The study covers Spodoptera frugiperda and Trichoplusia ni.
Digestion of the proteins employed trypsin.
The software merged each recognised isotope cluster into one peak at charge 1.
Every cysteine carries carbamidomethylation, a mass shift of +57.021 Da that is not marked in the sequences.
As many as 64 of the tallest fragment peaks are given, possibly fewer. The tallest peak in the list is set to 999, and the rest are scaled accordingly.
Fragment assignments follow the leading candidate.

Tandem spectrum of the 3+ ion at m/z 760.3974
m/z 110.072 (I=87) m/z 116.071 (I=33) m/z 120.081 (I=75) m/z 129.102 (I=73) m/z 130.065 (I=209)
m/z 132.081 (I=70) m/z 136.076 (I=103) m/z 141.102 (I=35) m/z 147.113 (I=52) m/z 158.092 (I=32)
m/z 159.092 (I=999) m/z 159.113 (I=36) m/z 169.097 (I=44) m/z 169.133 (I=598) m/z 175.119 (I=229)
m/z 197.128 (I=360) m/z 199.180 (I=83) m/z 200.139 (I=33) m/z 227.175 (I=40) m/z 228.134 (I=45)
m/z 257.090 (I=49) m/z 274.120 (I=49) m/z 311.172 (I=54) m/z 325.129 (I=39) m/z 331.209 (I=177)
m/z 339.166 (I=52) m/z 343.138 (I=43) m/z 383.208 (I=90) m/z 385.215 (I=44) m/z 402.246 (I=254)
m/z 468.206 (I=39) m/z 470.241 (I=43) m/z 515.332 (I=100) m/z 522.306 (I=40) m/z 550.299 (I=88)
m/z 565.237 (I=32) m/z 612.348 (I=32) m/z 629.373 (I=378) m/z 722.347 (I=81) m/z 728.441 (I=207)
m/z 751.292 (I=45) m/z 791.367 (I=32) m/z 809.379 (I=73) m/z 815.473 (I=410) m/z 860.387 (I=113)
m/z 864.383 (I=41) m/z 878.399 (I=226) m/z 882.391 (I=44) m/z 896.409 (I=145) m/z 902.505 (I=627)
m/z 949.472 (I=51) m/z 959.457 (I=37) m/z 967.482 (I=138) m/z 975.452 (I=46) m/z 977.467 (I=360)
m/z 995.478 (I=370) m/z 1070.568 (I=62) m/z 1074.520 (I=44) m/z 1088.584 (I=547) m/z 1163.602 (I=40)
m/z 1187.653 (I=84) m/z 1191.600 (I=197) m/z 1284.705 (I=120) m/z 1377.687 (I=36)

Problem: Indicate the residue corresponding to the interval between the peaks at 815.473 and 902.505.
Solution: Observed difference: 87.032. Matching residue: serine (S). Residue mass: 87.032.

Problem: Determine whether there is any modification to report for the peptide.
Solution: No, none to report.

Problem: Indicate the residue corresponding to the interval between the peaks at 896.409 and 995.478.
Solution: Peak-to-peak difference 99.069; matches valine (V), residue mass 99.068.

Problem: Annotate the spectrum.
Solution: {"175.119": "y1+", "331.209": "y3+", "402.246": "y4+", "515.332": "y5+", "629.373": "y6+", "728.441": "y7+", "815.473": "y8+", "902.505": "y9+", "1088.584": "y10+", "1187.653": "y11+", "1284.705": "y12+", "227.175": "b2+", "550.299": "b5+", "722.347": "b7+", "809.379": "b8+", "896.409": "b9+", "995.478": "b10+", "1191.600": "b12+", "1377.687": "b13+", "158.092": "y1-NH3+", "385.215": "y4-NH3+", "612.348": "y6-NH3+", "1070.568": "y10-H2O+", "791.367": "b8-H2O+", "878.399": "b9-H2O+", "977.467": "b10-H2O+", "1074.520": "b11-H2O+", "199.180": "a2+", "522.306": "a5+", "967.482": "a10+", "1163.602": "a12+", "169.133": "int. VP-CO", "197.128": "int. VP", "200.139": "int. NI-CO", "228.134": "int. NI", "274.120": "int. WS", "383.208": "int. PVW", "470.241": "int. PVWS", "110.072": "imm. H", "159.092": "imm. W"}

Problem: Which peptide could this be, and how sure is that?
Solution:
#1 IIGEHGDSSVPVWSSVNIAGVR (secure, 99%)

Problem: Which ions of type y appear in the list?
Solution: y1, y3, y4, y5, y6, y7, y8, y9, y10, y11 and y12.

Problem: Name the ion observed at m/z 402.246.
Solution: m/z 402.246 is labelled y4+, which refers to the last 4 residues (AGVR), charge 1+.

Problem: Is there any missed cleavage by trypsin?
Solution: No site was missed.

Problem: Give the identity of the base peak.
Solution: m/z 159.092 is due to imm. W, that is, the immonium ion of tryptophan.